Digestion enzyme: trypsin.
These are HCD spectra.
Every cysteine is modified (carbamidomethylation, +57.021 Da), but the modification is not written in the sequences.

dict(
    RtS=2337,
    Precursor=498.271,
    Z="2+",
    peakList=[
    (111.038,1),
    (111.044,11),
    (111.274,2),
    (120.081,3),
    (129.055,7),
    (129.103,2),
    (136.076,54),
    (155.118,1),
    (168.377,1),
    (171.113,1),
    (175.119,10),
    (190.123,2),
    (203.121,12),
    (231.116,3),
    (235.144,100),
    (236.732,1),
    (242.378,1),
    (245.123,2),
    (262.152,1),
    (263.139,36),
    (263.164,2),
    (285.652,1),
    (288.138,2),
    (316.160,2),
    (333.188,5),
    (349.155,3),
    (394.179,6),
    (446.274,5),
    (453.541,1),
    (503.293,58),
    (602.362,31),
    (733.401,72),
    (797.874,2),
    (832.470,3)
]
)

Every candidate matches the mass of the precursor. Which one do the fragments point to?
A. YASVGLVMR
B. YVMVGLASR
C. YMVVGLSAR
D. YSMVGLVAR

Select B (YVMVGLASR). Counting the matched b and y ions gives 2 for A, 10 for B, 7 for C and 2 for D.

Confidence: 0.99
Fragment matches: 136.076 imm(Y) | 171.113 internal GL | 175.119 y1 | 203.121 internal VM-CO | 231.116 internal VM | 235.144 a2 | 245.123 y2-NH3 | 262.152 y2 | 263.139 b2 | 288.138 internal MVG | 316.160 y3-NH3 | 333.188 y3 | 394.179 b3 | 446.274 y4 | 503.293 y5 | 602.362 y6 | 733.401 y7 | 832.470 y8